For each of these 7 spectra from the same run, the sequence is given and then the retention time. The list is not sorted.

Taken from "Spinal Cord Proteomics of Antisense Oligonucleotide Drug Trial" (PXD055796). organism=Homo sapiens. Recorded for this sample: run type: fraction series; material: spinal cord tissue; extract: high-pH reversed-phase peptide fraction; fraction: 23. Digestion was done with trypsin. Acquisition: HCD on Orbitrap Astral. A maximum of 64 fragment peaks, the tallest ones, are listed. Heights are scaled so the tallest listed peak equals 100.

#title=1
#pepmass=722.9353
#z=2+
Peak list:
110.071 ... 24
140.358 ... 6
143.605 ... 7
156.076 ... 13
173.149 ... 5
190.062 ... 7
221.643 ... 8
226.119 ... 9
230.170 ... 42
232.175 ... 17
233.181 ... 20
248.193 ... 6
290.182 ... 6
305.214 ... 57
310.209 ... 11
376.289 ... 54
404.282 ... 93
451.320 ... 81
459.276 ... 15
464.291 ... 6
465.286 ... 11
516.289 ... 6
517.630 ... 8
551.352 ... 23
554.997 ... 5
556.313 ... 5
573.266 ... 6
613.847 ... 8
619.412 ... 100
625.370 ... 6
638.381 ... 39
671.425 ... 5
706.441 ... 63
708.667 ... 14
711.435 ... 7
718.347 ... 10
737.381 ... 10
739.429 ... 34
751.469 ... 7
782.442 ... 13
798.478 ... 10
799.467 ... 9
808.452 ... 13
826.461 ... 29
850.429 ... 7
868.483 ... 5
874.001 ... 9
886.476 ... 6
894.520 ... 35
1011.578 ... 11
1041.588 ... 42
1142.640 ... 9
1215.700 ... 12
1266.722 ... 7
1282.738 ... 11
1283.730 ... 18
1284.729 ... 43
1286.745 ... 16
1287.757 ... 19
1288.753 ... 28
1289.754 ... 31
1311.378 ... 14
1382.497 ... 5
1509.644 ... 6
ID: [TMTpro]-VFSTSPAK[TMTpro] - very high
Peak annotations:
- y1, 451.32
- y3, 619.41
- y4, 706.44
- y6, 894.52
- y7, 1041.59
- b1, 404.28
- b2, 551.35
- b3, 638.38
- b4, 739.43
- b5, 826.46
- b5-H2O, 808.45
- a1, 376.29
- a4, 711.44
- intact tag, 305.21
RT (min): 4.9

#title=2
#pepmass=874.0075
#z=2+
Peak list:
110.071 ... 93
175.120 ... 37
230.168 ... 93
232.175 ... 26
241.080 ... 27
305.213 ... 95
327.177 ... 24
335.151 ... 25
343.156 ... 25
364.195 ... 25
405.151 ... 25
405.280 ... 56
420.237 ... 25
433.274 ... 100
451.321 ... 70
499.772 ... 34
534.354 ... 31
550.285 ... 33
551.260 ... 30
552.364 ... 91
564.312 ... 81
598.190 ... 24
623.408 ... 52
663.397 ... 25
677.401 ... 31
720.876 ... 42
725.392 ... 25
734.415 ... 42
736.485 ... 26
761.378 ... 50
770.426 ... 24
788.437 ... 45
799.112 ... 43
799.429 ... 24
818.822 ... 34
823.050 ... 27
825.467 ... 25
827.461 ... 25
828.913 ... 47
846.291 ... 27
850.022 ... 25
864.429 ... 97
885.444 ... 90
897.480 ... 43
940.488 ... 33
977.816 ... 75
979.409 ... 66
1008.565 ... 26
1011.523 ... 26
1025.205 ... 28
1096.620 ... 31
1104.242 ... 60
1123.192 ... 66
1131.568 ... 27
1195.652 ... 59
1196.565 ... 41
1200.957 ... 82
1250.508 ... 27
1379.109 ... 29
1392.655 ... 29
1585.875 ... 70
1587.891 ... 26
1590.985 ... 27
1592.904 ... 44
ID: [TMTpro]-QMIGYNLATK[TMTpro] - very high
Peak annotations:
- y1, 451.32
- y2, 552.36
- y3, 623.41
- y4, 736.49
- b1, 433.27
- b2, 564.31
- b3, 677.40
- b4, 734.42
- b5, 897.48
- b6, 1011.52
- b8, 1195.65
- y2-H2O, 534.35
- a1, 405.28
- intact tag, 305.21
RT (min): 7.5

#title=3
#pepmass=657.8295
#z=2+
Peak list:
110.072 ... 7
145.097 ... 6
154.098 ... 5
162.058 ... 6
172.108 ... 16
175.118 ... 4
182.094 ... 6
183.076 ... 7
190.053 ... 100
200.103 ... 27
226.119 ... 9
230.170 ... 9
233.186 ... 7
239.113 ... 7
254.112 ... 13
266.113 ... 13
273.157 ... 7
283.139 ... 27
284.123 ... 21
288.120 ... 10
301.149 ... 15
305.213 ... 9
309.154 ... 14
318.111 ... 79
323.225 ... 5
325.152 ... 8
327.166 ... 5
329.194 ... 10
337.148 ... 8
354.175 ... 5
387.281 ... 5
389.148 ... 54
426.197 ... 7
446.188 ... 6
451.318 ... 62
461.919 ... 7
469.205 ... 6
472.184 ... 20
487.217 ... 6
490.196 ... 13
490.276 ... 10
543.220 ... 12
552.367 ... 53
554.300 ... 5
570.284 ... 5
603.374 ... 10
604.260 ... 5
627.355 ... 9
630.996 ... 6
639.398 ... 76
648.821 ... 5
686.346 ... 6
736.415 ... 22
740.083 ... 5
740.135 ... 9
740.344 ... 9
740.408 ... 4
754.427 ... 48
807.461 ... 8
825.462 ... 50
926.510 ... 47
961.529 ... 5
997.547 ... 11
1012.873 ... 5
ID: [Acetyl]-M[Oxidation]QATADSTK[TMTpro] - very high
Peak annotations:
- y1, 451.32
- y2, 552.37
- y3, 639.40
- y4, 754.43
- y5, 825.46
- y6, 926.51
- y7, 997.55
- b1, 190.05
- b2, 318.11
- b3, 389.15
- b4, 490.20
- y4-H2O, 736.42
- y7-H2O++, 490.28
- y8-H2O++, 554.30
- b2-CH4SO, 254.11
- b3-CH4SO, 325.15
- b4-CH4SO, 426.20
- b4-H2O, 472.18
- b5-H2O, 543.22
- a1, 162.06
- precursor-H2O++, 648.82
- int. QA-CO, 172.11
- int. QA, 200.10
- int. QAT-H2O, 283.14
- int. TAD, 288.12
- int. QAT, 301.15
- intact tag, 305.21
RT (min): 1.7

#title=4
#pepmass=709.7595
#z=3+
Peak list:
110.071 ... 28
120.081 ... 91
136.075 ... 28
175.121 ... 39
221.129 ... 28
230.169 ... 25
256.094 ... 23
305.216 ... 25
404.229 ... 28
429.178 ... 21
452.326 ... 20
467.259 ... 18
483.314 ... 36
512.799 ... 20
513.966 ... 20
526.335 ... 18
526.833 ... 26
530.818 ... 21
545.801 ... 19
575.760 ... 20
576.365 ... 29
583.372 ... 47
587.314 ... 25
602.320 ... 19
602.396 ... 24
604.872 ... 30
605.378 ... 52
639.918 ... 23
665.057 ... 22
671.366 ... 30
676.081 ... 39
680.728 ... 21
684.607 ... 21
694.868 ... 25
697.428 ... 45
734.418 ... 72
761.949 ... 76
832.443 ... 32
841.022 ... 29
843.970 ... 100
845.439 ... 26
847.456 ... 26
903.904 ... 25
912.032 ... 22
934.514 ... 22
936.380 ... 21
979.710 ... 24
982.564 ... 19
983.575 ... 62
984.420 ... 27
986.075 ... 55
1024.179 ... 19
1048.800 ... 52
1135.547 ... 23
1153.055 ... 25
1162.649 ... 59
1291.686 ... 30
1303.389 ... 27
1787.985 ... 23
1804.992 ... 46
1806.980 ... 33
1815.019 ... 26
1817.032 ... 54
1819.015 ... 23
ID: [TMTpro]-K[TMTpro]VESLLDELAFVR - very high
Peak annotations:
- y1, 175.12
- y5, 605.38
- y6, 734.42
- y10, 1162.65
- y11, 1291.69
- b3++, 483.31
- b4++, 526.83
- b5++, 583.37
- b6++, 639.92
- b7++, 697.43
- b8++, 761.95
- y3-NH3, 404.23
- immonium F, 120.08
- intact tag, 305.22
RT (min): 14.0

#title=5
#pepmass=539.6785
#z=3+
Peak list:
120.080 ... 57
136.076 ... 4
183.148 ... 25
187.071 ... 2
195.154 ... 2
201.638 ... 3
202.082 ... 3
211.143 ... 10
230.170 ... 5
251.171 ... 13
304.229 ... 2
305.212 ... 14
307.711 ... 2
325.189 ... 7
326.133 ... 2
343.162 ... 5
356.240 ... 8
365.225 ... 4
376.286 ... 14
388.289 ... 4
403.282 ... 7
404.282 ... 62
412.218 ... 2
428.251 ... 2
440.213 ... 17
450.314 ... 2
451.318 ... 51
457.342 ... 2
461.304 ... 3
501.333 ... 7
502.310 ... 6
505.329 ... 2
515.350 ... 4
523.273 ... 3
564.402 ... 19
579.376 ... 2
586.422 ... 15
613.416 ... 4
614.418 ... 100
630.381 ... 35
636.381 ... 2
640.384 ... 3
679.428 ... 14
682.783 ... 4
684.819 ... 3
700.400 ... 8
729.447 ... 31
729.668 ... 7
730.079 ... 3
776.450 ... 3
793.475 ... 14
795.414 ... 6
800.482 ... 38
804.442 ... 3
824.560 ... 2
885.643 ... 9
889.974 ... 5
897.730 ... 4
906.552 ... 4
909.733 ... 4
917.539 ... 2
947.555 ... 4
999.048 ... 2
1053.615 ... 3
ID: [TMTpro]-VPLPINDLK[TMTpro] - very high
Peak annotations:
- y1, 451.32
- y2, 564.40
- y3, 679.43
- y4, 793.48
- y5, 906.55
- y6++, 502.31
- b1, 404.28
- b2, 501.33
- b3, 614.42
- b5, 824.56
- b7, 1053.62
- y4-NH3, 776.45
- a1, 376.29
- a3, 586.42
- int. PL-CO, 183.15
- int. PL, 211.14
- int. PIN, 325.19
- int. IND, 343.16
- int. PIND, 440.21
- intact tag, 305.21
RT (min): 11.5

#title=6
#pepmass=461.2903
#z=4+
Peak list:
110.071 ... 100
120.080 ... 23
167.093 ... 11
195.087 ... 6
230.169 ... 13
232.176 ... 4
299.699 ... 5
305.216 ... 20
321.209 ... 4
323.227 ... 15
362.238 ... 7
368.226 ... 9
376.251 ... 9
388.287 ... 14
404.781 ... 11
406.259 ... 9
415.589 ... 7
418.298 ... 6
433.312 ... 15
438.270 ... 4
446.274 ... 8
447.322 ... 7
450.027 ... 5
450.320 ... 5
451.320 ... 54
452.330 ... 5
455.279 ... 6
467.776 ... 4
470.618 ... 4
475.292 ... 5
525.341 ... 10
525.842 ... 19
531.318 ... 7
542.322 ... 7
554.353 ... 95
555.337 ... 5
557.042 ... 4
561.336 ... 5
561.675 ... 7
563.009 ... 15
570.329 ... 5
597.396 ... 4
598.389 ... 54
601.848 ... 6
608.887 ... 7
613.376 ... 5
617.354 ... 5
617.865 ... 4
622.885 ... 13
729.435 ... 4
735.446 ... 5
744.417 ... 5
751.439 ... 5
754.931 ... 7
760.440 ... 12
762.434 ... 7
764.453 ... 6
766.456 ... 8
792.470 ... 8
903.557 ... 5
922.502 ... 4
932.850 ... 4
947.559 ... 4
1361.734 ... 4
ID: [TMTpro]-AK[TMTpro]LEGHFK[TMTpro] - very high
Peak annotations:
- y1, 451.32
- y2, 598.39
- y2++, 299.70
- y3, 735.45
- y3++, 368.23
- y4, 792.47
- b1, 376.25
- b2++, 404.78
- b4++, 525.84
- b5++, 554.35
- b6++, 622.89
- b6+++, 415.59
- y1-H2O, 433.31
- int. GH-CO, 167.09
- int. GH, 195.09
- immonium H, 110.07
- immonium F, 120.08
- intact tag, 305.22
RT (min): 2.9

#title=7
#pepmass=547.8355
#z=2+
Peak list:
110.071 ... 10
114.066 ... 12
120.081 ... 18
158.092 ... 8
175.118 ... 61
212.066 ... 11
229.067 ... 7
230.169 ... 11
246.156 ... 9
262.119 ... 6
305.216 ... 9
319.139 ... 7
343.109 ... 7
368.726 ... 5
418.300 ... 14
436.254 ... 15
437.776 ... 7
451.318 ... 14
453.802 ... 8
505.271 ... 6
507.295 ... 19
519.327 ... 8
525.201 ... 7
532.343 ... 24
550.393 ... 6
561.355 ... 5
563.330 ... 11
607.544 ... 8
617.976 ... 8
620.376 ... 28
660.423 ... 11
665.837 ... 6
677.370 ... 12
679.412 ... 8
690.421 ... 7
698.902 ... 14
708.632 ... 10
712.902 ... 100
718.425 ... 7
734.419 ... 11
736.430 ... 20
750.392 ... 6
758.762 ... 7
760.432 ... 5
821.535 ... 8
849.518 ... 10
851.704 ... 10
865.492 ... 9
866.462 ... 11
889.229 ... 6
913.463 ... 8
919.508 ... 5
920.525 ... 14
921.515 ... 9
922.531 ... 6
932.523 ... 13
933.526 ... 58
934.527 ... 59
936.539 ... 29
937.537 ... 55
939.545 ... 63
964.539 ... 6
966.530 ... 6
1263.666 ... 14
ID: [TMTpro]-LNFGLAR - very high
Peak annotations:
- y1, 175.12
- y2, 246.16
- y5, 563.33
- y6, 677.37
- b1, 418.30
- b2, 532.34
- b3, 679.41
- b4, 736.43
- b5, 849.52
- y1-NH3, 158.09
- b4-H2O, 718.43
- int. NFG, 319.14
- immonium F, 120.08
- intact tag, 305.22
RT (min): 7.0